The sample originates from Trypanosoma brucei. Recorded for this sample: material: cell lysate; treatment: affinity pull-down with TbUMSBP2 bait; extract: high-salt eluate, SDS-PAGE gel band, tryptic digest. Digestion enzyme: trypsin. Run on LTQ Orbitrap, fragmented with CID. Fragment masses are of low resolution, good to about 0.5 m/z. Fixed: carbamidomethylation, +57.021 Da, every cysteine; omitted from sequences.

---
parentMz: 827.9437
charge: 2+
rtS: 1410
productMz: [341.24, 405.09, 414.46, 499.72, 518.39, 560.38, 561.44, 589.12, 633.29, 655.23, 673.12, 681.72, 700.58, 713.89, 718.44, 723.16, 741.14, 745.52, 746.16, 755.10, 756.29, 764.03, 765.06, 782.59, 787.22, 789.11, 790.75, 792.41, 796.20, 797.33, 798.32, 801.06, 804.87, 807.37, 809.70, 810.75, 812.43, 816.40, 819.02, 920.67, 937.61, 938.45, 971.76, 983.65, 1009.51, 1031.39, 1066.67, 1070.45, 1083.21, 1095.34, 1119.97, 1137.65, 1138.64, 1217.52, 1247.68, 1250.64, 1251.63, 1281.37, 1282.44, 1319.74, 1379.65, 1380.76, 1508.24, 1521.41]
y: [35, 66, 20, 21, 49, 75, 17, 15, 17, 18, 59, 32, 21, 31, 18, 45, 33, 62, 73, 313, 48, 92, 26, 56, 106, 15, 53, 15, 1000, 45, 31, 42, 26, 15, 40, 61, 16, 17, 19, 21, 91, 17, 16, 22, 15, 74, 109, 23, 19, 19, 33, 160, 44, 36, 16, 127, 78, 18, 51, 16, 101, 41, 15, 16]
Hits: {"M[Oxidation]KEIAETYLGEKVK": "secure"}
PTMs: oxidation on M1
Formula: C73H123N17O24S
Precursor error: +4.9 ppm
Bonds covered: 6 of 13
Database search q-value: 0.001
Organism: Trypanosoma brucei
Neutral mass: 1653.873 Da
Matched peaks:
  560.38 y5+
  937.61 y8+ +TYL
  1066.67 y9+ +E
  1137.65 y10+ +A
  1250.64 y11+ +I
  1379.65 y12+ +E
  405.09 b3+ +M[Oxidation]KE
  518.39 b4+ +I
  920.67 y8-NH3+
  561.44 y5+ 13C
  938.45 y8+ 13C
  1138.64 y10+ 13C
  1251.63 y11+ 13C
  1380.76 y12+ 13C